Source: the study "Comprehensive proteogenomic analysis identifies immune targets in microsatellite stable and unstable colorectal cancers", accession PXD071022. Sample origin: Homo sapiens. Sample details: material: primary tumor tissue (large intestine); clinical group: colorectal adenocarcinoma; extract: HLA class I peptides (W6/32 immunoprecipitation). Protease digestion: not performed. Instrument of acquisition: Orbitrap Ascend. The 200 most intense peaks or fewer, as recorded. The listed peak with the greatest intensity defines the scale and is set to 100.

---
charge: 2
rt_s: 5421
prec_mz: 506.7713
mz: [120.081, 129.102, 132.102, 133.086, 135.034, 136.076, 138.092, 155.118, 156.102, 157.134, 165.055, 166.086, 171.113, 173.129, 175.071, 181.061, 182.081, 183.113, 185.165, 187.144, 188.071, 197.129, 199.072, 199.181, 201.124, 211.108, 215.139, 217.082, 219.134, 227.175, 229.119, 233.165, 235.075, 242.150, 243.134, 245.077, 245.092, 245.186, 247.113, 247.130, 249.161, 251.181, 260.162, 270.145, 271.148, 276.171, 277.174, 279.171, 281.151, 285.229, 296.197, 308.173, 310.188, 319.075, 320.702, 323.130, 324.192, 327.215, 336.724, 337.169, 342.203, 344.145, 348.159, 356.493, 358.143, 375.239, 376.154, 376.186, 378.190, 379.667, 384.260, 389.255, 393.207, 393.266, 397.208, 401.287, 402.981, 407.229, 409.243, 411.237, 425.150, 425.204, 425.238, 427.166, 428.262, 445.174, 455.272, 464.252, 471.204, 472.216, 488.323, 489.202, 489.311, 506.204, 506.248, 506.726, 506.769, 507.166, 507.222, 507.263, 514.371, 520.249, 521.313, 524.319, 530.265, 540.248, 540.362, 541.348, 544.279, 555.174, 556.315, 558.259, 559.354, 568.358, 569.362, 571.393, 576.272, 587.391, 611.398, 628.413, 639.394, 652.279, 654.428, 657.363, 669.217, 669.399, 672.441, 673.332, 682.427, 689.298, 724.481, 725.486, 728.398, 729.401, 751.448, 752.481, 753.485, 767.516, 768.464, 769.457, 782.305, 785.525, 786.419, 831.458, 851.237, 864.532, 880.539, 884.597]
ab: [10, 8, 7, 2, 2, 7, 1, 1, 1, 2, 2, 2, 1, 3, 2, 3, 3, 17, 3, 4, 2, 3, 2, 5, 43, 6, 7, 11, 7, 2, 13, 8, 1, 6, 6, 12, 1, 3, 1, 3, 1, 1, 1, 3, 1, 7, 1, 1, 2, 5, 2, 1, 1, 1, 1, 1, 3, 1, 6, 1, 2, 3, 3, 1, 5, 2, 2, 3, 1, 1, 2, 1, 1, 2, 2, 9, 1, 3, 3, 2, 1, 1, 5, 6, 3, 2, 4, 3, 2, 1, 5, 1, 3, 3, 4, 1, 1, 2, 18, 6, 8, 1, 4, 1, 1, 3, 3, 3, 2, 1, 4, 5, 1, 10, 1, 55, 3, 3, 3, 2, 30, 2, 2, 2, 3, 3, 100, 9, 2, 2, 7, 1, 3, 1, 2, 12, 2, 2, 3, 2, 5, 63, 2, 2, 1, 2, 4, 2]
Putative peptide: DEVLFKVY, 90%
PTMs: none
Molecular formula: C49H73N9O14
Explained intensity: 9%
Measured neutral mass: 1011.528 Da
Interpreted peaks: 182.081 is y1, 281.151 is y2, 409.243 is y3, 556.315 is y4, 669.399 is y5, 768.464 is y6, 245.077 is b2, 344.145 is b3, 831.458 is b7, 270.145 is y4-NH3++, 751.448 is y6-NH3, 407.229 is b7-H2O++, 217.082 is a2, 506.769 is parent++, 120.081 is imm. F, 136.076 is imm. Y